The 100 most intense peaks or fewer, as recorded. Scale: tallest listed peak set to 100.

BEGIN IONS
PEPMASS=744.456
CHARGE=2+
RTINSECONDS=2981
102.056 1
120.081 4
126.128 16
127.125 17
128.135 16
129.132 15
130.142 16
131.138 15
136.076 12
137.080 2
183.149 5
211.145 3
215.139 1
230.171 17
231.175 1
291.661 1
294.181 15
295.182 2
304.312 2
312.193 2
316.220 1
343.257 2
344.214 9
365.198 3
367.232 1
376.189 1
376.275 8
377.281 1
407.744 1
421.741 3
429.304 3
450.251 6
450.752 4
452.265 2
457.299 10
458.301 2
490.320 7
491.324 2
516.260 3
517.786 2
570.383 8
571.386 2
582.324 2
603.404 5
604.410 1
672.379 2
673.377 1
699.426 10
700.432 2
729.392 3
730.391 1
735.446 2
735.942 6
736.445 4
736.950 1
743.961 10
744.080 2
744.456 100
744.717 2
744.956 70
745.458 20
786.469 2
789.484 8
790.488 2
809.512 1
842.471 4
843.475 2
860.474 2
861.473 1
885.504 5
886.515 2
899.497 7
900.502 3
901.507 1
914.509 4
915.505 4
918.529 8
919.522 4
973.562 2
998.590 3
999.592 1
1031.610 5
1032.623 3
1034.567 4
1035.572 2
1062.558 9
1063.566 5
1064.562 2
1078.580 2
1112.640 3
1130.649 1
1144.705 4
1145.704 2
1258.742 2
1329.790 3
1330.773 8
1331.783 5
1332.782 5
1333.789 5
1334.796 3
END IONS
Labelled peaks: 376.275: y1, 490.320: y2, 603.404: y3, 789.484: y4, 918.529: y5, 1031.610: y6, 1144.705: y7, 344.214: b1, 457.299: b2, 570.383: b3, 699.426: b4, 885.504: b5, 998.590: b6, 1112.640: b7, 316.220: a1, 429.304: a2, 735.446: precursor-18^2, 735.942: precursor-17^2, 744.456: precursor^2, 102.056: E immonium, 230.171: intact tag, 126.128: tag reporter, 127.125: tag reporter, 128.135: tag reporter, 129.132: tag reporter, 130.142: tag reporter, 131.138: tag reporter, 231.175: intact tag 13C, 377.281: y1 13C, 458.301: b2 13C, 491.324: y2 13C, 571.386: b3 13C, 604.410: y3 13C, 700.432: b4 13C, 736.445: precursor-17^2 13C, 736.950: precursor-17^2 13C2, 744.956: precursor^2 13C, 745.458: precursor^2 13C2, 790.488: y4 13C, 886.515: b5 13C, 999.592: b6 13C, 1145.704: y7 13C
Likeliest peptide: [TMT6plex]-NLIEWLNK[TMT6plex], firm
Modifications: a TMT 6/10/11-plex tag on the N-terminus and a TMT 6/10/11-plex tag on K8
Explained intensity: 69%
Backbone bonds with an ion: 7 of 7
From protein: Carboxymethylenebutenolidase homolog (Cmbl, Q7TP52)
Species: Rattus norvegicus
Precursor neutral mass: 1486.897 Da

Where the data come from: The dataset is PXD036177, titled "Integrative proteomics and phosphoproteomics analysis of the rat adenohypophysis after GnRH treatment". The origin of the sample is Rattus norvegicus. Experimental condition: material: adenohypophysis; multiplexed conditions: negative control and GnRH (gonadorelin) treated. Proteolysis was carried out with trypsin. Instrument used: Q Exactive HF. Fragmentation used: HCD.